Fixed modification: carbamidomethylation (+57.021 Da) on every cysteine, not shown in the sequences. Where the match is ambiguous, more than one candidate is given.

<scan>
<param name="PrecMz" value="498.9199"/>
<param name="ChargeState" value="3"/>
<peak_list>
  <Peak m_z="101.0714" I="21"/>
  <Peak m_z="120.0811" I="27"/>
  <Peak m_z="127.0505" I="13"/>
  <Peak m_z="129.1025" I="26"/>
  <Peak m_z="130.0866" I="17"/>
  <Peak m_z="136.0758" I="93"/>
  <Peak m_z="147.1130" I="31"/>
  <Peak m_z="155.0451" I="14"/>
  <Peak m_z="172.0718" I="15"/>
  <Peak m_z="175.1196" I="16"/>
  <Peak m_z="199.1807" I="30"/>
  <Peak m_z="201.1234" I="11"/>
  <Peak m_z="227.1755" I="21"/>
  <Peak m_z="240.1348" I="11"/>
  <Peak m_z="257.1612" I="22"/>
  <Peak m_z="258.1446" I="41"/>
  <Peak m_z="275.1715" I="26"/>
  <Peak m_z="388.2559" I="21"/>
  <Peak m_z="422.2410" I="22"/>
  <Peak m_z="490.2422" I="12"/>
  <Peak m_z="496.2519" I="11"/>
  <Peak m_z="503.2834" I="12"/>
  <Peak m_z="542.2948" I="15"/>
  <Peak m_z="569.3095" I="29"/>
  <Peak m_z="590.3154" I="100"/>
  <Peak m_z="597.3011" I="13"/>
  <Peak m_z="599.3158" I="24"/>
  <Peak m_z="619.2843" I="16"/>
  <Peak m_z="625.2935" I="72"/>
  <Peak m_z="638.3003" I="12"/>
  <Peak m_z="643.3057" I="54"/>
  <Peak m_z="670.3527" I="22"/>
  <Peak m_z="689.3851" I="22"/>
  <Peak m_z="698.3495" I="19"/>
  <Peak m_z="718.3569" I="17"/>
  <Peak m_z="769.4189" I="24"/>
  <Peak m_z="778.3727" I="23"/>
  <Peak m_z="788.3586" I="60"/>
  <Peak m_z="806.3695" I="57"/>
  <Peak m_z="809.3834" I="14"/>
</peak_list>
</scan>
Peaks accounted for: 101.0714 -> Imm-Q; 129.1025 -> y1-H2O; 130.0866 -> y1-NH3; 136.0758 -> Imm-Y; 147.1130 -> y1; 201.1234 -> a2; 257.1612 -> y2-H2O; 258.1446 -> y2-NH3; 275.1715 -> y2; 388.2559 -> y3; 496.2519 -> b4-H2O; 503.2834 -> y4; 590.3154 -> y5; 625.2935 -> b5-H2O; 643.3057 -> b5; 689.3851 -> y6; 778.3727 -> a6; 788.3586 -> b6-H2O; 806.3695 -> b6
Top candidate: EVREQ[Deamidated]YVSDIQK
Confidence: firm
Formula: C64H103N17O24 | Neutral mass: 1493.738 Da

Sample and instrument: Sample from Trypanosoma brucei. Digested with trypsin. The mass spectrometer used for acquisition was Q Exactive. Processing: isotope clusters collapsed and converted to charge 1; other peaks left as measured.